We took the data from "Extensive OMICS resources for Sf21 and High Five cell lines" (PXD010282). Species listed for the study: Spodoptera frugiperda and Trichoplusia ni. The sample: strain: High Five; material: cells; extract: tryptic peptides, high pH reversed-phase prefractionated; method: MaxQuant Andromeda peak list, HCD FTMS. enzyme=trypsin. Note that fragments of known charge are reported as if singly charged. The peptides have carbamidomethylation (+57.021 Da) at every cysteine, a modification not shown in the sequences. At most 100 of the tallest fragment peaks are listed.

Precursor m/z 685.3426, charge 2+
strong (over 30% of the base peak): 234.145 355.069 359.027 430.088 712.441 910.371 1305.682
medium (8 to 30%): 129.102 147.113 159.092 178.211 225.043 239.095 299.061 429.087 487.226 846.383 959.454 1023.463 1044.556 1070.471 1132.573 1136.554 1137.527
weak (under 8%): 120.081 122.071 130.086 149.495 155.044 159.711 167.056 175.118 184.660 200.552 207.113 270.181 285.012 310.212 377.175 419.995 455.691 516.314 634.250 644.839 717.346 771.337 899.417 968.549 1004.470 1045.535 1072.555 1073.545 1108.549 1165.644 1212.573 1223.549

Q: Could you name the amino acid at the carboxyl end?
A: Lysine, written K.

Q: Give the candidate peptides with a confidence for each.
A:
1. RGSADM(ox)FELLSK [secure]

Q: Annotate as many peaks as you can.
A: 120.081 = Imm-F; 129.102 = y_1-H2O; 130.086 = y_1-NH3; 147.113 = y_1; 234.145 = y_2; 455.691 = b_8²⁺; 487.226 = b_5; 634.250 = b_6; 910.371 = b_8; 959.454 = b_9-CH4SO; 1023.463 = b_9; 1108.549 = a_10; 1136.554 = b_10

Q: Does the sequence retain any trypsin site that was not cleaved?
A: Yes, 1: after R1.

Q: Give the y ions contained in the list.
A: y1 and y2.

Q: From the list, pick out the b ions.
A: b5, b6, b8, b9 and b10.